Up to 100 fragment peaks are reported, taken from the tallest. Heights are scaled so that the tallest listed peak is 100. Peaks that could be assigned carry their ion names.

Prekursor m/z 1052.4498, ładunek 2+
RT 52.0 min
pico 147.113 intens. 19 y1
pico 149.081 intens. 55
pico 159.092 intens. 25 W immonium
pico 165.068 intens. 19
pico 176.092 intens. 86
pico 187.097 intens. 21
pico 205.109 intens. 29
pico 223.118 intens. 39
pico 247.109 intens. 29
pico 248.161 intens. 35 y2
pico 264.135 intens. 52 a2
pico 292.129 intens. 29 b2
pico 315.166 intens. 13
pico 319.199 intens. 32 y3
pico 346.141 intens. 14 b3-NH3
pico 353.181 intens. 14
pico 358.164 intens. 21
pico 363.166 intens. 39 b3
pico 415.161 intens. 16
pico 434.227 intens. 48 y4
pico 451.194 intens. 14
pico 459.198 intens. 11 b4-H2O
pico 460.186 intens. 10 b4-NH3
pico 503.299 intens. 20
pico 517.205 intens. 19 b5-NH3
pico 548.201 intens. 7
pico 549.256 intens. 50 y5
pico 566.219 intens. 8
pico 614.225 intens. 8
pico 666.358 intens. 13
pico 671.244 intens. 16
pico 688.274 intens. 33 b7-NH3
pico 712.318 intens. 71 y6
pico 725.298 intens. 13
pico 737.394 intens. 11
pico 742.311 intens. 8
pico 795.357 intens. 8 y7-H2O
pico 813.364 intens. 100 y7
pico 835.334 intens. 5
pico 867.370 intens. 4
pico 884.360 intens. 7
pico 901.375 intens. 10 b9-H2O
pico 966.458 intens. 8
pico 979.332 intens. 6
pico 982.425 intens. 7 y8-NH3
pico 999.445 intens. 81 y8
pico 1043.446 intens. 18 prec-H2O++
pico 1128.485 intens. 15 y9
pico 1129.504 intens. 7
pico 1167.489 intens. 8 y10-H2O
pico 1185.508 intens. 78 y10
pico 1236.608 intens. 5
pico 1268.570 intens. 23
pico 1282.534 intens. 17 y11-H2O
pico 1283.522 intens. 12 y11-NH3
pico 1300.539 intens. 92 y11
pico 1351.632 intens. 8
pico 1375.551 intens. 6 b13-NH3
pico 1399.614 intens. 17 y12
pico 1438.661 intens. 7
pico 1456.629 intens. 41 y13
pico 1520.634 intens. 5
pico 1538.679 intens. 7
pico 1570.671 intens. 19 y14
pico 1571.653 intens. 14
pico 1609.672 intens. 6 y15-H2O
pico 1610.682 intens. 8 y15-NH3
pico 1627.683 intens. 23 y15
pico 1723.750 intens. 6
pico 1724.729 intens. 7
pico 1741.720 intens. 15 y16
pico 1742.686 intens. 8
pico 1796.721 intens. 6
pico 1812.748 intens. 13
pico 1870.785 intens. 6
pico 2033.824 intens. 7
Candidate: QYANGNGVDGEWTYDDATK
Confidence: leaning
Close rivals: none close
Neutral mass: 2102.885 Da

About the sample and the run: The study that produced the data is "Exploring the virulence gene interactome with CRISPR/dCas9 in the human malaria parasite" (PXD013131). The sample originates from Plasmodium falciparum 3D7. The study identifies proteins associated with var virulence gene regulatory elements in Plasmodium falciparum by targeting a tagged, catalytically inactive Cas9 to var promoters or introns, cross-linking, and immunoprecipitating chromatin for label-free proteomics. A non-targeted dCas9 strain served as background control, with replicate immunoprecipitations per strain. Recorded for this sample: strain: 3D7. Digestion was done with trypsin. For these measurements the instrument was Q Exactive HF-X and fragmentation was done by HCD.